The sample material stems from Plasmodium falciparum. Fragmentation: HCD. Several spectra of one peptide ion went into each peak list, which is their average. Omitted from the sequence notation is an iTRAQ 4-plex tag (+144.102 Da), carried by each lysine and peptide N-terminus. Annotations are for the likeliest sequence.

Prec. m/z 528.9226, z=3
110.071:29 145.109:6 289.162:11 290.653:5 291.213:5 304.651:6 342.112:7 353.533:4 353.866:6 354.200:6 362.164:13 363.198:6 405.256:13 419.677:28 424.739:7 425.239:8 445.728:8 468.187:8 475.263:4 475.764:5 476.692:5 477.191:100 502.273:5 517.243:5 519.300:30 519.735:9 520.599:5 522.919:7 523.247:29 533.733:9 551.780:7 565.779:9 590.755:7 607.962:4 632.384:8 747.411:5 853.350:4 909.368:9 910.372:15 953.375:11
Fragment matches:
291.213: y1 +K
405.256: y2 +N
519.300: y3 +N
632.384: y4 +L
747.411: y5 +D
304.651: b3^2 +YYH
362.164: b4^2 +D
419.677: b5^2 +D
953.375: b6 +D
477.191: b6^2
533.733: b7^2 +L
590.755: b8^2 +N
502.273: y3-NH3
468.187: b6-H2O^2
522.919: p-H2O^3
523.247: p-NH3^3
110.071: immonium H
145.109: cleaved tag
Ranked matches:
1) YYHDDDLNNK - 99%
Modifications: only the fixed ones
Chemical formula: C64[13C]6H101N17[15N]2O23
Explained intensity: 68%
Bonds covered: 7 of 9